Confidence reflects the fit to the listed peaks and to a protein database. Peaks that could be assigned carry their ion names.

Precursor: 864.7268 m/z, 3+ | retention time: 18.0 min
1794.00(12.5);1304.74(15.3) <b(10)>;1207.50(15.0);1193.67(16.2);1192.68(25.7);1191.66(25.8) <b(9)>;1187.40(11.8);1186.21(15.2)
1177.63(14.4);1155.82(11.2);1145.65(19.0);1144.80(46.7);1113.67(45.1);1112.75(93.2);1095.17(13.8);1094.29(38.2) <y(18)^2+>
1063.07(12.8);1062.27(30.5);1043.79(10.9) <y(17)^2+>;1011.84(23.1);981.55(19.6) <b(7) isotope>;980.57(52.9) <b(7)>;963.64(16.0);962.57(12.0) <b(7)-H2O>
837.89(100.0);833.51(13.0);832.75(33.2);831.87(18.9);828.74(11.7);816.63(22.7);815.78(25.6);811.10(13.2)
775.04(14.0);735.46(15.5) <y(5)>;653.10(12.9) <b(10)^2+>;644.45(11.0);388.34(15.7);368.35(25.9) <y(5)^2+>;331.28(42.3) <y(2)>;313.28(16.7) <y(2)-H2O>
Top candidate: (+304.21)-TTSSANNPNLM(+15.99)YQDEC(+57.02)DRR (fairly confident)
PTMs: an iTRAQ 8-plex tag on the N-terminus, oxidation on M11 and carbamidomethylation on C16
Molecular formula: C96[13C]7H166N33[15N]O40S2
Calculated monoisotopic mass: 2591.1647 Da
Error: -2.4 ppm
Matched intensity: 29%
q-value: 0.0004
From protein: RNA helicase (Ddx17, A6HSS3)
Precursor neutral mass: 2591.159 Da
Order not fixed by the main ion series: S3-N7, P8-N9, M11-D14, E15-D17

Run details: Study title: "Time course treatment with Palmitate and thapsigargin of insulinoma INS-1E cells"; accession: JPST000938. Species of origin: Rattus rattus. Sample details: material: INS-1E insulinoma cells; strain: INS-1E. Proteins were cut into peptides with trypsin. Acquisition: CID on LTQ Orbitrap Velos. The fragment scans are low resolution (about ±0.5 m/z).